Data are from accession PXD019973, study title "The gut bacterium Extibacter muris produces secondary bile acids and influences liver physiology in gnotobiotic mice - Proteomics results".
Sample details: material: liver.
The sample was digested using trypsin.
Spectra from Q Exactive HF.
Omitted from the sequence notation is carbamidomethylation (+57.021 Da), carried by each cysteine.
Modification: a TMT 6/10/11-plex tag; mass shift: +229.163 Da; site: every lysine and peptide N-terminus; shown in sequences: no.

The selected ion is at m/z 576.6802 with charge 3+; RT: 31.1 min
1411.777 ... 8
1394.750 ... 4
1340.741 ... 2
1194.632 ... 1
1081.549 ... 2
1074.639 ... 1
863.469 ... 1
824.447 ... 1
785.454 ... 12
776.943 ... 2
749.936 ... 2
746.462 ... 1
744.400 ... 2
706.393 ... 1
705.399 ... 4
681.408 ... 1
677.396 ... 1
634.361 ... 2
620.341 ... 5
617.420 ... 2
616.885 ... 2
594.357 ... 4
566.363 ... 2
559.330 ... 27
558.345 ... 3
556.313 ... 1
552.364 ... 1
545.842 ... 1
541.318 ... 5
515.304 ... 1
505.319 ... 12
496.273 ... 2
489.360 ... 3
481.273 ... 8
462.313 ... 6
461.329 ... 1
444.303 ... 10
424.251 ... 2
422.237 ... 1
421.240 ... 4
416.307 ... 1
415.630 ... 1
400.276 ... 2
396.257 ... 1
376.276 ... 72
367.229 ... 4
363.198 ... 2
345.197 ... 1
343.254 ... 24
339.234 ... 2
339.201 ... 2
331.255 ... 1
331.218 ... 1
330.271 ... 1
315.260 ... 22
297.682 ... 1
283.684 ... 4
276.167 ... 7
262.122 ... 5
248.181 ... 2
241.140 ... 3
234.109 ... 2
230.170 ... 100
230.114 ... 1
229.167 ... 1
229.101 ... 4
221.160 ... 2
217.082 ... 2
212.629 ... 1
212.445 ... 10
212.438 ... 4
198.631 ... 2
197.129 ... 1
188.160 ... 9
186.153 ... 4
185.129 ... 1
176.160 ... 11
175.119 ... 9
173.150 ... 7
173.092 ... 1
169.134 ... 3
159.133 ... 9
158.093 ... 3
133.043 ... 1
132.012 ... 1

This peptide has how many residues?
Residue count: 8.

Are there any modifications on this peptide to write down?
No reportable modification.

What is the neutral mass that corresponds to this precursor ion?
1727.019 Da, where the mass equals 3 times (m/z − 1.00728).

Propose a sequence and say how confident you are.
#1 HEEKEQIK [very strong]

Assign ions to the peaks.
230.170 (tag ion) | 339.234 (a1) | 367.229 (b1) | 376.276 (y1) | 489.360 (y2) | 496.273 (b2) | 552.364 (y5^2) | 556.313 (b5^2) | 616.885 (y6^2) | 617.420 (y3) | 620.341 (b6^2) | 681.408 (y7^2) | 746.462 (y4)

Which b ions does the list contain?
b1, b2, b5 and b6.